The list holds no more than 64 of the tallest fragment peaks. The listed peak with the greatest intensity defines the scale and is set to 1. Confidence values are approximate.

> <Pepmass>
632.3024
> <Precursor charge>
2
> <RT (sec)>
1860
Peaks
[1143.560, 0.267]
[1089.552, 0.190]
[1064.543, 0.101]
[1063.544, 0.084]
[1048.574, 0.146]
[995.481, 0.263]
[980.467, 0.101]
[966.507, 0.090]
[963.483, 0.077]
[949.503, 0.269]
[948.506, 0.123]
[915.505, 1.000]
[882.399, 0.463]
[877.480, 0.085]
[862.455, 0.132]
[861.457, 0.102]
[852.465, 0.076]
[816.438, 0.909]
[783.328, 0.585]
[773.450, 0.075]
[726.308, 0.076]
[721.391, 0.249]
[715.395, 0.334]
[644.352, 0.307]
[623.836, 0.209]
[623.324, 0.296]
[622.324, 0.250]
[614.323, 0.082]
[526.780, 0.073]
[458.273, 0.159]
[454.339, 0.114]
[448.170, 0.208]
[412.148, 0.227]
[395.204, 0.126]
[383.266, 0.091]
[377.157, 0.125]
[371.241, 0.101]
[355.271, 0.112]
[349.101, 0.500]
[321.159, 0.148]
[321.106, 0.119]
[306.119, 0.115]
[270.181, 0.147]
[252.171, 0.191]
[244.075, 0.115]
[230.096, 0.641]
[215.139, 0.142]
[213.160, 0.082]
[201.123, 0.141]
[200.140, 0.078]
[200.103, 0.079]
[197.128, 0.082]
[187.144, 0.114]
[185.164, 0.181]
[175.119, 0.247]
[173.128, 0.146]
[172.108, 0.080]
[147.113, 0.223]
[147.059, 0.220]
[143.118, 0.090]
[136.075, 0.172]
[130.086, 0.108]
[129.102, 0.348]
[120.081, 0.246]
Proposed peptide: [Carbamidomethyl]-C[Carbamidomethyl]MVTAWSPVR
Certainty: 0.45
Other candidates: C[Carbamidomethyl]M[Carbamidomethyl]VTAWSPVR - 0.30; anything else - 0.25
The site of the modification is ambiguous.
Neutral mass: 1262.590 Da
Fragment ions for the first candidate: y(1) 175.119, y(3) 371.241, y(4) 458.273, y(5) 644.352, y(6) 715.395, y(7) 816.438, y(8) 915.505, b(2) 349.101, b(3) 448.170, a(2) 321.106

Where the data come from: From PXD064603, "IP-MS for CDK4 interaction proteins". Source species: Homo sapiens. Recorded for this sample: strain: HEK-293T; material: cells; genotype: Flag-CDK4 overexpression; treatment: anti-Flag immunoprecipitation; time: 48 h after transfection; extract: Flag M2-agarose pull-down, SDS-PAGE. Proteins were subjected to digestion with trypsin. For these measurements the instrument was Orbitrap Fusion Lumos and fragmentation was done by HCD.